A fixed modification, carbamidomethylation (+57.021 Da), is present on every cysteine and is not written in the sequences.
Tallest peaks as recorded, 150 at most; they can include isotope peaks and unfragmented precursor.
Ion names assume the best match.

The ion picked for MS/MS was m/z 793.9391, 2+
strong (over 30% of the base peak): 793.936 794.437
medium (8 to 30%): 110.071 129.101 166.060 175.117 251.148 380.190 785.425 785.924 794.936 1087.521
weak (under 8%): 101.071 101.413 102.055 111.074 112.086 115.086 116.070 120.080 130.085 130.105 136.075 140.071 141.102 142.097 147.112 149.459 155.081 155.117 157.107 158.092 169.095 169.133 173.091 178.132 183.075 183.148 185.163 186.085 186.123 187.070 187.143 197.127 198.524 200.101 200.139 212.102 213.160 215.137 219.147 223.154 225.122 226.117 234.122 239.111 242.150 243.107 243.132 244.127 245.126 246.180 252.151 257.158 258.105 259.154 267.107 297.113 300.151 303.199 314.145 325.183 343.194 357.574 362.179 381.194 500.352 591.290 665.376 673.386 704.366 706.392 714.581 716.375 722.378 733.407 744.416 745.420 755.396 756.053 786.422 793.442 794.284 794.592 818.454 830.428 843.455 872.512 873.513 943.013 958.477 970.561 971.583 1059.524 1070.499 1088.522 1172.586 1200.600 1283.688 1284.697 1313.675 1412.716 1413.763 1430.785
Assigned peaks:
101.071,Imm-Q
102.055,Imm-E
112.086,Imm-R-NH3
120.080,Imm-F
157.107,y(1)-H2O
158.092,y(1)-NH3
175.117,y(1)
243.107,int. GGQ
257.158,y(2)-NH3
258.105,int. AGE
300.151,int. GEI
314.145,int. GGQA
500.352,y(4)
716.375,b(7)
785.425,p-NH3^2+
785.924,p-NH3^2+ M+1
786.422,p-NH3^2+ M+2
793.936,p^2+
794.437,p^2+ M+1
794.936,p^2+ M+2
830.428,b(8)
958.477,b(10)
970.561,y(9)
1059.524,a(11)
1070.499,b(11)-NH3
1087.521,b(11)
1088.522,b(11) M+1
1200.600,b(12)
1283.688,y(13)
1284.697,y(13) M+1
1313.675,b(13)
Proposed sequence: RFGGQAVNAGEILVR (very strong)
Mods: none
Calculated monoisotopic mass: 1585.8689 Da
Error: -3.3 ppm
Cleavages seen: 9 of 14
Protein match: Large ribosomal subunit protein bL27 (rpmA, Q9L1I1)
Organism: Streptomyces coelicolor
Observed mass: 1585.864 Da
Likely interfering peptide: IHEIQTIEQANQVKAQLEGVK, 3+, precursor 792.76. Ions: y(1) 147.112, y(2) 246.180, b(2) 251.148, y(3) 303.199, b(3) 380.190, y(6) 673.386, b(6) 722.378, y(7) 744.416, y(8) 872.512, y(9) 971.583

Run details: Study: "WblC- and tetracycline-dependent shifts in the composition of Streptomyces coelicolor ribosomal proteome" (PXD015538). Organism(s): Streptomyces coelicolor A3(2). YEME cultures treated with 0.25 µg/ml tetracycline for 2 h; 70S ribosomes purified by sucrose gradient, urea denatured, reduced, alkylated, trypsin digested, C18 cleaned; nanoLC C18 100 min gradient, Q Exactive HCD, label-free quantification in MaxQuant. Sample details: strain: A3(2); material: 70S ribosome fraction; genotype: wblC deletion mutant; treatment: tetracycline; dose: 0.25 µg/ml; time: 2 h. The proteins underwent trypsin digestion. The measurements used Q Exactive as the mass spectrometer and HCD for fragmentation.